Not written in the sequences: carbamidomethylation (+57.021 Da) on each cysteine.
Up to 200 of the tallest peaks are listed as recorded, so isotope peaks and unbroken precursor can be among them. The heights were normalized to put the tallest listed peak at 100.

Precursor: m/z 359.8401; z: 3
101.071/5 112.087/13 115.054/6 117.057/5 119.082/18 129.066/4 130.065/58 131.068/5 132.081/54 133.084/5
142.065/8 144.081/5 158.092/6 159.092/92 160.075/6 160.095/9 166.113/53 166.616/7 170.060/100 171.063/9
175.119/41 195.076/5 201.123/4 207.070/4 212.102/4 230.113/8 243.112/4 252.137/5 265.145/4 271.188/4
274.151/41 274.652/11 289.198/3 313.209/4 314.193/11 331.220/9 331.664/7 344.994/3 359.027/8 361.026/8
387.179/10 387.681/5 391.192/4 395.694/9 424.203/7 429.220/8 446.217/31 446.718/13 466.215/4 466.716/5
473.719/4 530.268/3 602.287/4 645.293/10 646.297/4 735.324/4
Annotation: 175.119 y1 +R, 331.220 y2 +R, 166.113 y2 2+, 274.151 y4 2+ +TD, 331.664 y5 2+ +D, 395.694 y6 2+ +Q, 446.217 y7 2+ +T, 158.092 y1-NH3, 313.209 y2-H2O, 314.193 y2-NH3, 429.220 y3-NH3, 530.268 y4-NH3, 265.145 y4-H2O 2+, 645.293 y5-NH3, 387.179 y6-NH3 2+, 212.102 int. TQ-H2O, 230.113 int. TQ, 101.071 Q immonium, 112.087 R-NH3 immonium, 159.092 W immonium, 160.095 W immonium isotope, 166.616 y2 2+ isotope, 274.652 y4 2+ isotope, 387.681 y6-NH3 2+ isotope, 446.718 y7 2+ isotope, 646.297 y5-NH3 isotope
Possible identities:
1) WTQDTDRR (secure)
Modified residues: none
Molecular formula: C44H68N16O16
Precursor error: -1.3 ppm
Bonds covered: 6 of 7
Protein match: Beta-glucuronidase (Gusb, P06760)
Protein positions: 111-118
Stretches of unproven order: T5-D6

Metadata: The sample was sourced from Rattus norvegicus. The sample: method: nanoLC-MS/MS, data-dependent acquisition, label-free. Proteolysis was carried out with trypsin.